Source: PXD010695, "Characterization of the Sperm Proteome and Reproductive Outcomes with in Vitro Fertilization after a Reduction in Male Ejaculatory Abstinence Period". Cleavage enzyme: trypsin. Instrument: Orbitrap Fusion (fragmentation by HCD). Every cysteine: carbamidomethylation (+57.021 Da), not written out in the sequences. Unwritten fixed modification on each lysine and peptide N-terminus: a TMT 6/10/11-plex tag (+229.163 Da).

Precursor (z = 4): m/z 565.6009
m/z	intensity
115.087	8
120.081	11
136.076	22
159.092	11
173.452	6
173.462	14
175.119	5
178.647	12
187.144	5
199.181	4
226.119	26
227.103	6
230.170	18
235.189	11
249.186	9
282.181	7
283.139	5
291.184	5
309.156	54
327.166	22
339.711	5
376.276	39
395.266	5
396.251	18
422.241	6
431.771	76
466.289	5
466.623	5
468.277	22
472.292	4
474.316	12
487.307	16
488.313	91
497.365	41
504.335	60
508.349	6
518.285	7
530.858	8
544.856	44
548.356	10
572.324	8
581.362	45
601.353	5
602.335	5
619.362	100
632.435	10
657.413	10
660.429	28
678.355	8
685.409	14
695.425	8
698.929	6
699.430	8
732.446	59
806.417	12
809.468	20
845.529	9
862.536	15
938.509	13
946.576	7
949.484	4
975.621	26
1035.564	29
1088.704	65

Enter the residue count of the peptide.
16 residues in total.

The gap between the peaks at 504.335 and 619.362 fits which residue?
Difference 115.027, in line with aspartate (D) (residue mass 115.027).

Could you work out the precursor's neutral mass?
2258.374 Da, found by subtracting 1.00728 from the m/z and multiplying the difference by 4.

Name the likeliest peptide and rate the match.
THLPLALLPQTLLDQK
Est. probability: 0.99

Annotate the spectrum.
226.119 internal-PQ, 230.170 cleaved tag, 282.181 b3-H2O 2+, 291.184 b3 2+, 309.156 internal-PQT-H2O, 327.166 internal-PQT, 339.711 b4 2+, 376.276 y1, 395.266 internal-LPLA, 396.251 b5 2+, 431.771 b6 2+, 468.277 b2, 487.307 y2-NH3, 488.313 b7 2+, 504.335 y2, 508.349 internal-PLALL, 544.856 b8 2+, 581.362 b3, 601.353 y3-H2O, 602.335 y3-NH3, 619.362 y3, 657.413 b10 2+, 698.929 b11-H2O 2+, 699.430 y10 2+, 732.446 y4, 845.529 y5, 862.536 b6, 946.576 y6, 975.621 b7, 1088.704 b8